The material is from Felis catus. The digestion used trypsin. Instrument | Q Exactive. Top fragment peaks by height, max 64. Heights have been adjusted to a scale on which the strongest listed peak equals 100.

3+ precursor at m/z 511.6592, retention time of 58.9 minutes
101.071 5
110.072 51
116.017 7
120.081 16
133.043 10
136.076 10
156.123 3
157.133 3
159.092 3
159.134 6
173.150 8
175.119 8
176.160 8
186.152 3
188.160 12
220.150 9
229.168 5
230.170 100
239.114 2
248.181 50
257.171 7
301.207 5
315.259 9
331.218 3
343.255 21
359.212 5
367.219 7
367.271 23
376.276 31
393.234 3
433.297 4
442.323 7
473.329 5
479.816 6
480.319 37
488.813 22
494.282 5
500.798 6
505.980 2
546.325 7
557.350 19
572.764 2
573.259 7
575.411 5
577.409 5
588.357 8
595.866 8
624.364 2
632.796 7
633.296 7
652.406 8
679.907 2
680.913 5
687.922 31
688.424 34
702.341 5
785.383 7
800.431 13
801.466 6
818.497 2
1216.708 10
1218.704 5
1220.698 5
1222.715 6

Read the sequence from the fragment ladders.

The precursor ion at m/z 511.6592 carries charge 3+, so its neutral mass is 1531.956 Da.

b ladder from the N-terminus, baseline proton = 1.007:
b1 343.255: +342.248 = L/I with the terminal +229.16
b2 442.323: +99.068 = V
b3 557.350: +115.027 = D
b5 800.431: +243.081 = a gap that may be D + Q, or E + N, or G + W (this step gives no order)
From the last b ion up to MH+ less water: 714.52 = a mass that would fit K(+229.16) + K(+229.16)

Together the steps give [TMT6plex]-LVD<243.081><714.52>, with each open stretch written as its mass. Read L as L or I.

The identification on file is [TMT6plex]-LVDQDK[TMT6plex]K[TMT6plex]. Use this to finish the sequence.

The gap of 243.081 is QD, calculated 243.086.
The gap of 714.52 is K[TMT6plex]K[TMT6plex], calculated 714.516.
The whole peptide comes to 1531.954 Da, against 1531.956 measured.

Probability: 98%
Labelled peaks: {"230.170": "tag ion", "376.276": "y1", "367.271": "y2++", "488.813": "y4++", "343.255": "b1", "557.350": "b3", "800.431": "b5", "315.259": "a1", "595.866": "y6++", "546.325": "y5++", "442.323": "b2", "101.071": "Imm-Q", "505.980": "parent-NH3+++"}